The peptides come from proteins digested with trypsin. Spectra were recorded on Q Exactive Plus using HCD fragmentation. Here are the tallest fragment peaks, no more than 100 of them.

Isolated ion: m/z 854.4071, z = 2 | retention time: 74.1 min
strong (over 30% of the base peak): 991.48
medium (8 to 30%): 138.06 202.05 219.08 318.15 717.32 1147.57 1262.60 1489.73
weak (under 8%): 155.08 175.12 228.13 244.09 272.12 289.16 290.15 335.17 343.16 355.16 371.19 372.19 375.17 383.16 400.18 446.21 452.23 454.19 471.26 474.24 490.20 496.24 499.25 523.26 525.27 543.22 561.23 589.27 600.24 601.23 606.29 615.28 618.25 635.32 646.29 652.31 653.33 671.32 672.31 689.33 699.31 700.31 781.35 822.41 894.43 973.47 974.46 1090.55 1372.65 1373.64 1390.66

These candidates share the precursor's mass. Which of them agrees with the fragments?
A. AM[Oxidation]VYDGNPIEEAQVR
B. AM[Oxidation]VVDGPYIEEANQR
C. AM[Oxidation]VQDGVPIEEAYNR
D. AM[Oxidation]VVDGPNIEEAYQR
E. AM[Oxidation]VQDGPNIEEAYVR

Answer: C
Matched b and y ion counts: 6 for A, 7 for B, 20 for C, 7 for D and 11 for E.

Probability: 99%
Fragment ions: {"155.08": "b2-CH4SO", "175.12": "y1", "219.08": "b2", "228.13": "int(VQ)", "244.09": "int(QD)", "272.12": "int(DGV)", "289.16": "y2", "290.15": "a3", "318.15": "b3", "343.16": "int(VQD)", "375.17": "int(M[Oxidation]VQ)", "400.18": "int(VQDG)", "446.21": "b4", "452.23": "y3", "490.20": "int(M[Oxidation]VQD)", "496.24": "y8++", "523.26": "y4", "543.22": "b5-H2O", "561.23": "b5", "600.24": "b6-H2O", "601.23": "b6-NH3", "618.25": "b6", "652.31": "y5", "653.33": "b7-CH4SO", "689.33": "a7", "699.31": "b7-H2O", "717.32": "b7", "781.35": "y6", "822.41": "precursor-CH4SO++", "894.43": "y7", "973.47": "y8-H2O", "974.46": "y8-NH3", "991.48": "y8", "1090.55": "y9", "1147.57": "y10", "1262.60": "y11", "1372.65": "y12-H2O", "1373.64": "y12-NH3", "1390.66": "y12", "1489.73": "y13"}